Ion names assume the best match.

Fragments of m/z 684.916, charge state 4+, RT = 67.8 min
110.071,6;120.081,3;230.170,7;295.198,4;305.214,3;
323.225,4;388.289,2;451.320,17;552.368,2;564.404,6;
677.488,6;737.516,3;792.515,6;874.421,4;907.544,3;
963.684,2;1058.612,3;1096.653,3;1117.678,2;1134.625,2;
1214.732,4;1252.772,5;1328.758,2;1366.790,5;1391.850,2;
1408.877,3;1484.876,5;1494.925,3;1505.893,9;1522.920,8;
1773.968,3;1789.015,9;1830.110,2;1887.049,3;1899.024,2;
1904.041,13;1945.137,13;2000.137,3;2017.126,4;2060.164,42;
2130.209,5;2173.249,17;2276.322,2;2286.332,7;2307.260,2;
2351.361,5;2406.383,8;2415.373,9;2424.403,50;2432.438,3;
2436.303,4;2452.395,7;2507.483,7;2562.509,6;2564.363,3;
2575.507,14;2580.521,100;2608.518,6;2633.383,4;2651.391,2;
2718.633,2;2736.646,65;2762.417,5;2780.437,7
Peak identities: 451.32 (y1), 564.40 (y2), 677.49 (y3), 792.52 (y4), 907.54 (y5), 1117.68 (y7), 1214.73 (y8), 1484.88 (y10), 1773.97 (y13), 1887.05 (y14), 2000.14 (y15), 737.52 (b1), 963.68 (b3), 1252.77 (b6), 1408.88 (b7), 1522.92 (b8), 1830.11 (b11), 1945.14 (b12), 2060.16 (b13), 2173.25 (b14), 2286.33 (b15), 1391.85 (b7-NH3), 1505.89 (b8-NH3), 1494.93 (a8), 2736.65 (parent), 305.21 (intact tag)
Call: [+304.2071]-K[+304.2071]LLSSDRNPPIDDLIK[+304.2071] 99%
Modified residues: a TMTpro tag on the N-terminus, a TMTpro tag on K1 and a TMTpro tag on K16 | Calculated mass: 2735.6367 Da | Measured neutral mass: 2735.635 Da

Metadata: Biological source: Rattus norvegicus. Digestion of the proteins employed trypsin. Instrument for these spectra: Q Exactive HF.